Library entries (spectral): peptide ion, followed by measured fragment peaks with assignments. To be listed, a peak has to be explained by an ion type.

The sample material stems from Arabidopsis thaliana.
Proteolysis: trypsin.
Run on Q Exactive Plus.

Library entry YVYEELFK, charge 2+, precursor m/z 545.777
84.045 10 imm(E-H2O)
84.081 11 imm(K-NH3)
86.097 93 imm(L/I)
102.055 6 imm(E)
120.081 22 imm(F)
129.102 14 y1-H2O
130.086 7 y1-NH3
136.076 100 imm(Y)
147.113 15 y1
215.139 8 EL-CO internal
225.123 7 EL-H2O internal
235.144 69 a2
243.133 7 EL internal
263.139 9 b2
293.113 7 YE internal
294.181 12 y2
407.263 4 y3
422.156 14 YEE internal
535.238 5 YEEL internal
647.348 12 y5-H2O
665.347 7 y5
828.415 35 y6
927.478 6 y7
Confidence: very strong

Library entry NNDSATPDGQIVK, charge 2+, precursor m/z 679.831
129.102 23 y1-H2O
130.086 7 y1-NH3
147.113 25 y1
201.096 9 a2
212.066 35 b2-NH3
229.093 49 b2
230.077 8 ND internal
246.181 9 y2
327.092 23 b3-NH3
344.120 15 b3
359.266 10 y3
398.166 15 PDGQ internal
413.142 7 b4-H2O
414.125 8 b4-NH3
431.153 10 b4
511.249 15 PDGQI internal
544.348 28 y5
659.369 7 y6
756.425 100 y7
857.471 46 y8
928.512 30 y9
1015.548 27 y10
1130.558 14 y11
1131.560 18 y11 M+1
Confidence: very strong